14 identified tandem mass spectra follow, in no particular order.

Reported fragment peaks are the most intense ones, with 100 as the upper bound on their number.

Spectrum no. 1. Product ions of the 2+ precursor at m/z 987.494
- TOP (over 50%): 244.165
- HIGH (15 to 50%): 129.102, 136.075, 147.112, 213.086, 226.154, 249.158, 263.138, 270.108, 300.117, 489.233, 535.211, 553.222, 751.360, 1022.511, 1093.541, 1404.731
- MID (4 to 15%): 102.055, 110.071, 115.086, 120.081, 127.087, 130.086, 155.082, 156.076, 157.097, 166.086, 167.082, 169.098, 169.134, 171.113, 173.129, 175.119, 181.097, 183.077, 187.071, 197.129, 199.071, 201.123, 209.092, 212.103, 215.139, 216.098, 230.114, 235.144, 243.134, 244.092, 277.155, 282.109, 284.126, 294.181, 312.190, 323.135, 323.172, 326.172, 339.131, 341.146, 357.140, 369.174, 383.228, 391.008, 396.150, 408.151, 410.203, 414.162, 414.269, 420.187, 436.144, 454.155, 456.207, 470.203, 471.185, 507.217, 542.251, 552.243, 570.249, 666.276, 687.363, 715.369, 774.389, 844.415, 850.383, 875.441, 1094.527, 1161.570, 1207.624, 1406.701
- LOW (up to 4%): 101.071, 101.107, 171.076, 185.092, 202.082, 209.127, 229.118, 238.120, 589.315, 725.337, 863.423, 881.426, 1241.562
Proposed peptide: VGPDSNPTLAFTSGSEGLPK
Probability: 99%
Neutral mass: 1972.973 Da; Residues the ladder does not order: V1-G2, P3-D4, P7-L9, G14-E16, G17-L18
Labelled peaks:
mz,ion
147.112,y1
244.165,y2
414.269,y4
687.363,y7
774.389,y8
875.441,y9
1022.511,y10
1093.541,y11
1404.731,y14
157.097,b2
369.174,b4
456.207,b5
570.249,b6
881.426,b9
130.086,y1-17
552.243,b6-18
553.222,b6-17
863.423,b9-18
129.102,a2
226.154,a3
542.251,a6
270.108,GPD internal
282.109,PDS-18 internal
294.181,PTL-18 internal
300.117,PDS internal
312.190,PTL internal
357.140,GPDS internal
383.228,PTLA internal
414.162,PDSN internal
101.107,immonium K
102.055,immonium E
120.081,immonium F

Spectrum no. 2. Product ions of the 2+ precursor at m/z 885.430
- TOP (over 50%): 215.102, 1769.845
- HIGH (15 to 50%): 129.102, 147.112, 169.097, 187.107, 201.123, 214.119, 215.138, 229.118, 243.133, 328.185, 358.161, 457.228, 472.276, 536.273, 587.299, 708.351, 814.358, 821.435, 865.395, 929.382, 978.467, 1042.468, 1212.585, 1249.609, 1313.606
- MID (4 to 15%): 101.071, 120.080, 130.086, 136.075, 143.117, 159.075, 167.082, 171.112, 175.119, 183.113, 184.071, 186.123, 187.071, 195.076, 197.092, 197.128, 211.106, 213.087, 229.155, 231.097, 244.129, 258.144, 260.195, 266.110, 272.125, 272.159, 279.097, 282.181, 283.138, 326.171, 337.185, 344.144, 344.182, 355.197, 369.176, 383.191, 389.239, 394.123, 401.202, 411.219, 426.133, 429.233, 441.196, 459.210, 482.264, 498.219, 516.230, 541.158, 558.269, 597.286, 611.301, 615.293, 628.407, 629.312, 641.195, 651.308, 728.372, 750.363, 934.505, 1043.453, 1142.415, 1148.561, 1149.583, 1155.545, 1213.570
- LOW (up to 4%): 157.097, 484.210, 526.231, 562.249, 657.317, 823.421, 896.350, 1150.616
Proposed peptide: VDLETGIIDYDM(ox)LEK
Probability: 99%
Neutral mass: 1768.845 Da; Residues the ladder does not order: V1-D2, L13-E14
Labelled peaks:
mz,ion
147.112,y1
389.239,y3
536.273,y4
651.308,y5
814.358,y6
929.382,y7
1042.468,y8
1155.545,y9
1212.585,y10
1313.606,y11
657.317,y11^2
215.102,b2
328.185,b3
457.228,b4
558.269,b5
615.293,b6
728.372,b7
129.102,y1-18
130.086,y1-17
258.144,y2-18
472.276,y4-64
750.363,y6-64
978.467,y8-64
197.092,b2-18
597.286,b6-18
187.107,a2
429.233,a4
587.299,a6
1769.845,precursor
272.159,TGI internal
326.171,LET-18 internal
344.182,LET internal
358.161,DLE internal
394.123,DYD internal
401.202,LETG internal
426.133,YDM(ox) internal
459.210,DLET internal
541.158,DYDM(ox) internal
136.075,immonium Y

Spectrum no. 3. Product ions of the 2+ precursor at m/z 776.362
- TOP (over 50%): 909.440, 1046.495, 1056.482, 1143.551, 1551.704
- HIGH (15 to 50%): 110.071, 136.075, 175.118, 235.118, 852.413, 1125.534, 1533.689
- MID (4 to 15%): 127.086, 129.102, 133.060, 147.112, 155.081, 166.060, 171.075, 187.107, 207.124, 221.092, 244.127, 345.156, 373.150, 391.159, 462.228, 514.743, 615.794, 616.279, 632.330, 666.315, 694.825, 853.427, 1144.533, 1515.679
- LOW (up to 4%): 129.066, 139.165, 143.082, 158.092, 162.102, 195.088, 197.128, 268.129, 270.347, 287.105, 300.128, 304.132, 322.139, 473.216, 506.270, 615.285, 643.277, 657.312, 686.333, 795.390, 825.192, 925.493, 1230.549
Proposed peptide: YGTSPHGGYGLGTER
Probability: 99%
Neutral mass: 1550.709 Da; Residues the ladder does not order: G10-L11, G12-E14
Labelled peaks:
mz,ion
175.118,y1
462.228,y4
632.330,y6
795.390,y7
852.413,y8
909.440,y9
1046.495,y10
1143.551,y11
615.794,y12^2
666.315,y13^2
694.825,y14^2
221.092,b2
322.139,b3
643.277,b6
158.092,y1-17
514.743,y10-18^2
1125.534,y11-18
657.312,y13-18^2
304.132,b3-18
391.159,b4-18
1230.549,b13-18
615.285,a6
1551.704,precursor
195.088,HG internal
207.124,PH-28 internal
235.118,PH internal
110.071,immonium H
136.075,immonium Y

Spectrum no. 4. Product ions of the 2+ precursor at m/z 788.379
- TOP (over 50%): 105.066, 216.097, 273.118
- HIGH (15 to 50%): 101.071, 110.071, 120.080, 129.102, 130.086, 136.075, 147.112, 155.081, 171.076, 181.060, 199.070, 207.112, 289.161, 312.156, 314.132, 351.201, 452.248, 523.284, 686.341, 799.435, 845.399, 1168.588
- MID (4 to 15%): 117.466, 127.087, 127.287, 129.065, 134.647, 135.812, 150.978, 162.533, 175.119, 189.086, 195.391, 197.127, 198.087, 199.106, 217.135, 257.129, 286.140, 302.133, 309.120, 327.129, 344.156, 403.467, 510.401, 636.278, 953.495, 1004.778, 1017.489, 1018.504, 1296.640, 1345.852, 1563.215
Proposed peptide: SQGASQAM(ox)LYATGFK
Probability: 99%
Neutral mass: 1574.743 Da; Residues the ladder does not order: S1-Q2, S5-M8, G13-F14
Labelled peaks:
mz,ion
147.112,y1
351.201,y3
452.248,y4
523.284,y5
686.341,y6
799.435,y7
216.097,b2
273.118,b3
344.156,b4
129.102,y1-18
130.086,y1-17
1168.588,y11-64
198.087,b2-18
199.070,b2-17
327.129,b4-17
129.065,GA internal
101.071,immonium Q
120.080,immonium F
136.075,immonium Y

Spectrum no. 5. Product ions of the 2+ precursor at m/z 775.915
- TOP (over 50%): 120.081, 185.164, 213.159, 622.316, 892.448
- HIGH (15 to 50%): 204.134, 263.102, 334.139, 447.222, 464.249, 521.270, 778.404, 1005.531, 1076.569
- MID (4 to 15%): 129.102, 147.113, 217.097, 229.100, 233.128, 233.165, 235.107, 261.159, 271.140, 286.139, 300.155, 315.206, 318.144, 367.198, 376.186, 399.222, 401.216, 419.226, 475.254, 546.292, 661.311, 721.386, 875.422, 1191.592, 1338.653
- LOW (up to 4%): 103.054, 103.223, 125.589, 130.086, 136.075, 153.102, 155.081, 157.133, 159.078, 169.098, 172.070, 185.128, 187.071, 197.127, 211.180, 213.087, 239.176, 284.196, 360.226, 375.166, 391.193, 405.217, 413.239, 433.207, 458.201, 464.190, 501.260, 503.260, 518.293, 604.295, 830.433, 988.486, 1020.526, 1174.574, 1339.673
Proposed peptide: VLFDALNGVTGPYGK
Probability: 99%
Neutral mass: 1549.815 Da; Residues the ladder does not order: V1-L2
Labelled peaks:
mz,ion
147.113,y1
204.134,y2
367.198,y3
464.249,y4
521.270,y5
622.316,y6
721.386,y7
778.404,y8
892.448,y9
1005.531,y10
1076.569,y11
1191.592,y12
1338.653,y13
213.159,b2
360.226,b3
475.254,b4
546.292,b5
830.433,b8
129.102,y1-18
130.086,y1-17
447.222,y4-17
875.422,y9-17
1174.574,y12-17
185.164,a2
518.293,a5
155.081,GP internal
157.133,AL-28 internal
172.070,NG internal
185.128,AL internal
187.071,DA internal
233.165,LF-28 internal
235.107,FD-28 internal
261.159,LF internal
263.102,FD internal
271.140,NGV internal
300.155,DAL internal
318.144,GPY internal
334.139,FDA internal
375.166,GPYG internal
376.186,LFD internal
120.081,immonium F
136.075,immonium Y

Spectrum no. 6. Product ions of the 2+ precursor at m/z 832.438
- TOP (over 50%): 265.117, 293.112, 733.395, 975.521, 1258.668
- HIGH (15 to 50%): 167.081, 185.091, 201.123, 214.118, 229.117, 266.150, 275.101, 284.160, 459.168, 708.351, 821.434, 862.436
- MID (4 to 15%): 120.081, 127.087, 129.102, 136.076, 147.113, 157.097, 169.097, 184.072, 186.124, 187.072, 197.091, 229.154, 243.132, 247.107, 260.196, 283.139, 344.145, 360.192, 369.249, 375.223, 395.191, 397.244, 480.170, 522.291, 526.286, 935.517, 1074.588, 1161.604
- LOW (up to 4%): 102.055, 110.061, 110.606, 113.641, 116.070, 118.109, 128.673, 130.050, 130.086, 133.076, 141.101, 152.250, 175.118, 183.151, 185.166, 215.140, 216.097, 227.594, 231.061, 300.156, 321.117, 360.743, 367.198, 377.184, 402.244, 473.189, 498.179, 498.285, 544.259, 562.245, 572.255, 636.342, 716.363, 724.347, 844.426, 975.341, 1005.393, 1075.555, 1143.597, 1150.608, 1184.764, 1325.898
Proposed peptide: EYIPSVIEPSFGLGR
Probability: 99%
Neutral mass: 1662.861 Da; Residues the ladder does not order: E1-Y2, P4-S5, S10-F11, G12-G14
Labelled peaks:
mz,ion
175.118,y1
402.244,y4
636.342,y6
733.395,y7
367.198,y7^2
862.436,y8
975.521,y9
1074.588,y10
1258.668,y12
293.112,b2
716.363,y7-17
844.426,y8-18
275.101,b2-18
102.055,a1
265.117,a2
157.097,PS-28 internal
167.081,PS-18 internal
185.091,PS internal
215.140,IE-28 internal
243.132,IE internal
266.150,PSV-18 internal
284.160,PSV internal
397.244,IPSV internal
526.286,PSVIE internal
120.081,immonium F
136.076,immonium Y

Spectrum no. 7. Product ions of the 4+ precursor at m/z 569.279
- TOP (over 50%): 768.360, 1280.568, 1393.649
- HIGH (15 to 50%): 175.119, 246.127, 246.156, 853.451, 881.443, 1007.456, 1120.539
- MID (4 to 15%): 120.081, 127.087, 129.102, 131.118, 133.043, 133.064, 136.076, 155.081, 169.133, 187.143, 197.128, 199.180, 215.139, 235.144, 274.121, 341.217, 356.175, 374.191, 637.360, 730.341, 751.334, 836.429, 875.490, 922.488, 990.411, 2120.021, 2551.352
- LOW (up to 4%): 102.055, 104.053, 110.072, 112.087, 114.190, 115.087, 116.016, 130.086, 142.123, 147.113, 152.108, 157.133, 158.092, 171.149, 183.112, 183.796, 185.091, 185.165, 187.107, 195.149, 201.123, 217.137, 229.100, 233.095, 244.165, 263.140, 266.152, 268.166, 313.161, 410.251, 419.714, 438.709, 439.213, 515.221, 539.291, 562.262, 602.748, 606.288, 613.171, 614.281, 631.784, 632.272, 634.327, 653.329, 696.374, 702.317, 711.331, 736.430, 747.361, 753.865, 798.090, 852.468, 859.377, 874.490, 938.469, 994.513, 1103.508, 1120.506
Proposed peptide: GPVRENDILC(cam)LMESEREAR
Probability: 99%
Neutral mass: 2273.087 Da; Residues the ladder does not order: G1-P2, V3-R4, S14-E15, R16-E17
Labelled peaks:
mz,ion
175.119,y1
246.156,y2
266.152,y4^2
747.361,y6
374.191,y6^2
438.709,y7^2
1007.456,y8
1120.539,y9
1280.568,y10
1393.649,y11
753.865,y12^2
2120.021,y17
155.081,b2
410.251,b4
539.291,b5
653.329,b6
768.360,b7
881.443,b8
994.513,b9
634.327,b11^2
158.092,y1-17
730.341,y6-17
859.377,y7-17
990.411,y8-17
1103.508,y9-17
631.784,y10-18^2
632.272,y10-17^2
751.334,b7-17
127.087,a2
853.451,a8
169.133,PV-28 internal
197.128,PV internal
246.127,LC(cam)-28 internal
274.121,LC(cam) internal
515.221,REND internal
102.055,immonium E
104.053,immonium M
112.087,immonium R-17
133.043,immonium C(cam)
439.213,y7^2+i

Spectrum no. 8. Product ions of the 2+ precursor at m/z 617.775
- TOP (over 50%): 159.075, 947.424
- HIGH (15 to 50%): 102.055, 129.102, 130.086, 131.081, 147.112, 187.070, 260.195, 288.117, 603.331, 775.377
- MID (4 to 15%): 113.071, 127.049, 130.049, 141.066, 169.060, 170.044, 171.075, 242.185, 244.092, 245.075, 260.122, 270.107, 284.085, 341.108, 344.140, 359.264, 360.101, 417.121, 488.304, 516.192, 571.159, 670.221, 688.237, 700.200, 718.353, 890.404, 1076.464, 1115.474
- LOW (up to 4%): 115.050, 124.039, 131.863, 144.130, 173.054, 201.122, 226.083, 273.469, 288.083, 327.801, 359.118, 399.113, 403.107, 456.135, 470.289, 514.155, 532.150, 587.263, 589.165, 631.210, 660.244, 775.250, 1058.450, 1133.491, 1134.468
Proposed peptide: TGEGDGDDEVIK
Probability: 99%
Neutral mass: 1233.535 Da; Residues the ladder does not order: none
Labelled peaks:
mz,ion
147.112,y1
260.195,y2
359.264,y3
488.304,y4
603.331,y5
718.353,y6
775.377,y7
890.404,y8
947.424,y9
1076.464,y10
1133.491,y11
159.075,b2
288.117,b3
129.102,y1-18
130.086,y1-17
242.185,y2-18
470.289,y4-18
1058.450,y10-18
1115.474,y11-18
141.066,b2-18
270.107,b3-18
131.081,a2
260.122,a3
169.060,GE-18 internal
173.054,GD internal
187.070,GE internal
226.083,GEG-18 internal
244.092,GEG internal
245.075,DE internal
359.118,GEGD internal
360.101,DDE internal
403.107,DGDD internal
417.121,GDDE internal
102.055,immonium E

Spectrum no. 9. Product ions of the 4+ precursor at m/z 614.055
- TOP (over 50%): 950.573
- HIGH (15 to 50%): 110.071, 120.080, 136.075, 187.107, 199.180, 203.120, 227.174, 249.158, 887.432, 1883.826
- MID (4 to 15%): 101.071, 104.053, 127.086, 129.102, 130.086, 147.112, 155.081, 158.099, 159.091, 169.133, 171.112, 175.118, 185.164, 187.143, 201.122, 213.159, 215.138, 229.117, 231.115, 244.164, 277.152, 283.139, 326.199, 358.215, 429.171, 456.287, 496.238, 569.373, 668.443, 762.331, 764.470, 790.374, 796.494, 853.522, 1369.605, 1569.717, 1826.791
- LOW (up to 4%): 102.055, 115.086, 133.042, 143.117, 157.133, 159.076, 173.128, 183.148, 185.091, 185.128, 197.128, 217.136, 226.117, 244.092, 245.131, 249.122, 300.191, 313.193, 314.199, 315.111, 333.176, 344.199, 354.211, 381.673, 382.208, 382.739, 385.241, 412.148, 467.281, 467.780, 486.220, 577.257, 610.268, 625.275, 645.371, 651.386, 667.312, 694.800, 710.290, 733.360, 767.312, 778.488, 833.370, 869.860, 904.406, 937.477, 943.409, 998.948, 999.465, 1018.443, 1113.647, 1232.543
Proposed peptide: LLMVIGPC(cam)SIHDVNAAHEYADK
Probability: 99%
Neutral mass: 2452.191 Da; Residues the ladder does not order: S9-I10, D12-V13, A20-D21
Labelled peaks:
mz,ion
147.112,y1
333.176,y3
496.238,y4
625.275,y5
762.331,y6
381.673,y6^2
833.370,y7
904.406,y8
1018.443,y9
1232.543,y11
1369.605,y12
1569.717,y14
577.257,y15^3
1826.791,y16
1883.826,y17
998.948,y18^2
227.174,b2
358.215,b3
129.102,y1-18
130.086,y1-17
199.180,a2
315.111,GPC(cam) internal
344.199,LMV internal
710.290,PC(cam)SIHD internal
102.055,immonium E
104.053,immonium M
110.071,immonium H
133.042,immonium C(cam)
136.075,immonium Y

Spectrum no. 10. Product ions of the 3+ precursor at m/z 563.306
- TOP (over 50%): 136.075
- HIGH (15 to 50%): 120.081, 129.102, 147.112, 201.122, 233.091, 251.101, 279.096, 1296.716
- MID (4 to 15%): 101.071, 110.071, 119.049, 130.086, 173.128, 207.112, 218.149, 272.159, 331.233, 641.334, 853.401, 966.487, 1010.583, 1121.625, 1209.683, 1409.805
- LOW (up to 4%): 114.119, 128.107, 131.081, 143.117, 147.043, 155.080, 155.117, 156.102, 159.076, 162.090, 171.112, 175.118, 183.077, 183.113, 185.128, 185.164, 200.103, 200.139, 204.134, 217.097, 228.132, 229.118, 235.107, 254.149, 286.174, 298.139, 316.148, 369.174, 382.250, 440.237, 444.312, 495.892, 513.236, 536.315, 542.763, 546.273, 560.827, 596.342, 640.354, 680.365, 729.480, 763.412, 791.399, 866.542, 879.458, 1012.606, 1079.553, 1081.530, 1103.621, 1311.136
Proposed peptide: YDLSAQGSHTALILAK
Probability: 99%
Neutral mass: 1686.896 Da; Residues the ladder does not order: Y1-D2, A5-Q6, G7-S8, T10-L12
Labelled peaks:
mz,ion
147.112,y1
218.149,y2
331.233,y3
444.312,y4
729.480,y7
866.542,y8
1010.583,y10
1209.683,y12
1296.716,y13
1409.805,y14
279.096,b2
129.102,y1-18
130.086,y1-17
200.139,y2-18
201.122,y2-17
1121.625,y11-17
560.827,y11-18^2
596.342,y12-18^2
640.354,y13-17^2
251.101,a2
131.081,SA-28 internal
159.076,SA internal
185.128,AL internal
200.103,AQ internal
229.118,DL internal
254.149,LSA-18 internal
272.159,LSA internal
286.174,TAL internal
298.139,DLS-18 internal
316.148,DLS internal
101.071,immonium Q
110.071,immonium H
136.075,immonium Y

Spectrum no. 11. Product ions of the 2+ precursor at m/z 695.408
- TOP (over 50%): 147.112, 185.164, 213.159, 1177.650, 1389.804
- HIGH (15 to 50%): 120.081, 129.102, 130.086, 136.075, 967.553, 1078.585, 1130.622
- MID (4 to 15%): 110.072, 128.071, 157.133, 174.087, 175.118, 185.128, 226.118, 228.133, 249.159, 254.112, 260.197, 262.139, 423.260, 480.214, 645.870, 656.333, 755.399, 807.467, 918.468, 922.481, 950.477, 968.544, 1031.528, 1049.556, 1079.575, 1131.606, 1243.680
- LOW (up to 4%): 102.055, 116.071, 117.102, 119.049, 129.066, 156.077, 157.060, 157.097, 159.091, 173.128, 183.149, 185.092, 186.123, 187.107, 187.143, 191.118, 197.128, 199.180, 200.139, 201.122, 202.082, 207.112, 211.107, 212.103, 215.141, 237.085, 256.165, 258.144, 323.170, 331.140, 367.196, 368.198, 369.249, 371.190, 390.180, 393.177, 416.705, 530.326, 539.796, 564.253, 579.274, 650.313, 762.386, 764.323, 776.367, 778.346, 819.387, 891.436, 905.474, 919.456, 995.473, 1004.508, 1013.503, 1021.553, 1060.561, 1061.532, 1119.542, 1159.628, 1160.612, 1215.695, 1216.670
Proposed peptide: VIVGVDRLDYIK
Probability: 99%
Neutral mass: 1388.801 Da; Residues the ladder does not order: R7-D9
Labelled peaks:
mz,ion
147.112,y1
260.197,y2
423.260,y3
807.467,y6
922.481,y7
1021.553,y8
1078.585,y9
539.796,y9^2
1177.650,y10
645.870,y11^2
213.159,b2
369.249,b4
967.553,b9
1130.622,b10
1243.680,b11
129.102,y1-18
130.086,y1-17
905.474,y7-17
1060.561,y9-18
1159.628,y10-18
1160.612,y10-17
185.164,a2
1389.804,precursor
157.097,VG internal
256.165,VGV internal
371.190,VGVD internal
136.075,immonium Y

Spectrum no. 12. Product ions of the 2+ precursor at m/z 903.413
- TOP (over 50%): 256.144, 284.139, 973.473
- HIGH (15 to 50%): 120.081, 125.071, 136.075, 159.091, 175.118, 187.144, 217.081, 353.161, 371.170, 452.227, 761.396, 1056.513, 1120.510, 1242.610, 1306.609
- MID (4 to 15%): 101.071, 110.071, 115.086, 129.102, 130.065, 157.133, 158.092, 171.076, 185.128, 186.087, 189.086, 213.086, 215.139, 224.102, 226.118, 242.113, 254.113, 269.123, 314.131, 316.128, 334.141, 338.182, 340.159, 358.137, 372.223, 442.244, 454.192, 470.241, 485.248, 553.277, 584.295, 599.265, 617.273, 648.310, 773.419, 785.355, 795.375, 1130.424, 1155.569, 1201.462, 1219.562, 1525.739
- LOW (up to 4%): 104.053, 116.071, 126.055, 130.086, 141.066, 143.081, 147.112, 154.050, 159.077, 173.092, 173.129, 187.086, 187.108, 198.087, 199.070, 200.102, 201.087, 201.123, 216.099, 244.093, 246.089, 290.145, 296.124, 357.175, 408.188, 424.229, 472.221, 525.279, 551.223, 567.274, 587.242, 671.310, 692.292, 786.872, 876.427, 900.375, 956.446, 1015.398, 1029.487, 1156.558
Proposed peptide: SEPWSVM(ox)PDLYFYR
Probability: 99%
Neutral mass: 1804.811 Da; Residues the ladder does not order: S1-E2
Labelled peaks:
mz,ion
175.118,y1
338.182,y2
485.248,y3
648.310,y4
761.396,y5
876.427,y6
973.473,y7
1120.510,y8
1306.609,y10
795.375,y12^2
217.081,b2
314.131,b3
587.242,b5
158.092,y1-17
956.446,y7-17
1056.513,y8-64
1242.610,y10-64
1525.739,y12-64
199.070,b2-18
296.124,b3-18
189.086,a2
334.141,SVM(ox) internal
353.161,PWS-18 internal
371.170,PWS internal
470.241,PWSV internal
617.273,PWSVM(ox) internal
104.053,immonium M
120.081,immonium F
136.075,immonium Y
159.091,immonium W

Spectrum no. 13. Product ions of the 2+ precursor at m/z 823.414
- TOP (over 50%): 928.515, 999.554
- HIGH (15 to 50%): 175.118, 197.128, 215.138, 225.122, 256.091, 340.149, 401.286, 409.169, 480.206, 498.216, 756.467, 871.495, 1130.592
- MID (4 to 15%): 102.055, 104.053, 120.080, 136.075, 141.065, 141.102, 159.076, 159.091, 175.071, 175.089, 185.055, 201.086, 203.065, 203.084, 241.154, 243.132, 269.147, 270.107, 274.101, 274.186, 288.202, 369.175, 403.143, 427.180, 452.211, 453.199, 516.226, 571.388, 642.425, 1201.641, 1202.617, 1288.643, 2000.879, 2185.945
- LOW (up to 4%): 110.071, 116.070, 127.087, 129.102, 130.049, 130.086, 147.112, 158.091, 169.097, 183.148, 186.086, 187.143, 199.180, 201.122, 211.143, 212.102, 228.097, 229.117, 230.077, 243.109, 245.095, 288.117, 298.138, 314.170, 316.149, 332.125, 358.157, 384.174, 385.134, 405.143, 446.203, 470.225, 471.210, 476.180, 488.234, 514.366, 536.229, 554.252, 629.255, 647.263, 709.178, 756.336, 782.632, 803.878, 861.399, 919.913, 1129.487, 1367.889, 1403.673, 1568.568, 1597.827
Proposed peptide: ELDSAMAGDNAGILLR
Probability: 99%
Neutral mass: 1644.813 Da; Residues the ladder does not order: E1-L2
Labelled peaks:
mz,ion
175.118,y1
288.202,y2
401.286,y3
514.366,y4
571.388,y5
642.425,y6
756.467,y7
871.495,y8
928.515,y9
999.554,y10
1130.592,y11
1201.641,y12
1288.643,y13
1403.673,y14
243.132,b2
358.157,b3
516.226,b5
647.263,b6
158.091,y1-17
225.122,b2-18
340.149,b3-18
427.180,b4-18
498.216,b5-18
629.255,b6-18
102.055,a1
215.138,a2
488.234,a5
141.065,SA-18 internal
159.076,SA internal
175.071,DS-28 internal
175.089,AM-28 internal
185.055,DS-18 internal
186.086,NA internal
201.122,LD-28 internal
203.065,DS internal
203.084,AM internal
229.117,LD internal
230.077,DN internal
243.109,NAG internal
256.091,DSA-18 internal
274.101,DSA internal
298.138,LDS-18 internal
316.149,LDS internal
405.143,DSAM internal
104.053,immonium M

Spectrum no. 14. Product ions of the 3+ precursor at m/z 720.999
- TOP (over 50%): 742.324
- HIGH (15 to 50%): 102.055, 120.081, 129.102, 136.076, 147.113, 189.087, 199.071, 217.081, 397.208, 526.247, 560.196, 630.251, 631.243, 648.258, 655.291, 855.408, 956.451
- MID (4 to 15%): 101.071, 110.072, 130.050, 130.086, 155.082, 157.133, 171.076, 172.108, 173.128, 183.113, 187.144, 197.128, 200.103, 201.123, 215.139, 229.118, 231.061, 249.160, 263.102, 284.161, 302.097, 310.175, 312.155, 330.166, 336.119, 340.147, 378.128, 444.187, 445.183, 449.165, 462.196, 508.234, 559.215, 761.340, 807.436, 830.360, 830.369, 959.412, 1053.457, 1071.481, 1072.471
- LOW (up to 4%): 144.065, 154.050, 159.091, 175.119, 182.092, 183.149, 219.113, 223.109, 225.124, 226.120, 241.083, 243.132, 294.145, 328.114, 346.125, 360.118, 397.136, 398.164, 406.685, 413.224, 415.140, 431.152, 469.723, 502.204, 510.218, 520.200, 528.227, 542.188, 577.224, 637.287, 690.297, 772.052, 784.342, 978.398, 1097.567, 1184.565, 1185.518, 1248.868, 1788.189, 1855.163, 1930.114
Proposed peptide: QAFDDAISELDTLSEESYK
Probability: 99%
Neutral mass: 2159.975 Da; Residues the ladder does not order: Q1-A2, F3-D4, S8-E9
Labelled peaks:
mz,ion
147.113,y1
310.175,y2
397.208,y3
526.247,y4
655.291,y5
742.324,y6
855.408,y7
956.451,y8
1071.481,y9
1184.565,y10
200.103,b2
462.196,b4
577.224,b5
648.258,b6
761.340,b7
129.102,y1-18
130.086,y1-17
508.234,y4-18
637.287,y5-18
469.723,y8-18^2
182.092,b2-18
444.187,b4-18
559.215,b5-18
560.196,b5-17
630.251,b6-18
830.369,b8-18
959.412,b9-18
101.071,a1
172.108,a2
173.128,IS-28 internal
183.113,IS-18 internal
187.144,TL-28 internal
189.087,SE-28 internal
197.128,TL-18 internal
199.071,SE-18 internal
201.123,IS internal
215.139,TL internal
217.081,SE internal
219.113,AF internal
225.124,EL-18 internal
229.118,LD internal
231.061,DD internal
243.132,EL internal
263.102,FD internal
302.097,DDA internal
312.155,ISE-18 internal
328.114,SEE-18 internal
330.166,ISE internal
346.125,SEE internal
378.128,FDD internal
449.165,AFDD internal
102.055,immonium E
120.081,immonium F
136.076,immonium Y

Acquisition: Digestion of the proteins employed trypsin. What were the spectra measured on? Q Exactive. Where isotope peaks gave a fragment's charge, it was converted to its singly charged m/z.